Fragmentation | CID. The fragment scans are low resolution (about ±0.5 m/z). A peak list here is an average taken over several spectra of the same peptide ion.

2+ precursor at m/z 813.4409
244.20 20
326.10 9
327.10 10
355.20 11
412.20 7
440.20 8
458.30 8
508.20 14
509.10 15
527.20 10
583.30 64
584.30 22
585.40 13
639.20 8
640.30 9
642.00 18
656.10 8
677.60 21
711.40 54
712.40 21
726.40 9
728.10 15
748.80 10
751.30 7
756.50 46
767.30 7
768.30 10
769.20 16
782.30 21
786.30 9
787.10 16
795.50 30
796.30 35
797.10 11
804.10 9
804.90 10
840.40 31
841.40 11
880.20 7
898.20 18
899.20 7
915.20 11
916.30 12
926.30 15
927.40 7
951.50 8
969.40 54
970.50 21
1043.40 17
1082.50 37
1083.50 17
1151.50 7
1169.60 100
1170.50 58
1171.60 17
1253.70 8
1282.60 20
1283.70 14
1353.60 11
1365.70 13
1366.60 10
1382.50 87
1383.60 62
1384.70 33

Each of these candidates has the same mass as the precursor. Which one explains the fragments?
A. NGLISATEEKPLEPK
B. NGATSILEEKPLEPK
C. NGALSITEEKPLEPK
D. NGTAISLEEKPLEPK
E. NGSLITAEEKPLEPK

NGTAISLEEKPLEPK, listed as D. b and y ion matches: 12 for A, 16 for B, 13 for C, 19 for D and 12 for E.

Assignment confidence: 99%
Marked peaks:
ion	m/z
y2	244.20
y5	583.30
y6	711.40
y7	840.40
y8	969.40
y9	1082.50
y10	1169.60
y11	1282.60
y11 2+	642.00
y12	1353.60
y13 2+	728.10
y14 2+	756.50
b8	786.30
b10	1043.40
b12	1253.70
b13	1382.50
y3-H2O	355.20
y8-H2O	951.50
y10-H2O	1151.50
b4-H2O	326.10
b4-NH3	327.10
b5-NH3	440.20
b6-NH3	527.20
b7-H2O	639.20
b7-NH3	640.30
b8-H2O	768.30
b8-NH3	769.20
b13-NH3	1365.70
y5 isotope	584.30
y6 isotope	712.40
y7 isotope	841.40
y8 isotope	970.50
y9 isotope	1083.50
y10 isotope	1170.50
y11 isotope	1283.70
b13-NH3 isotope	1366.60
b13 isotope	1383.60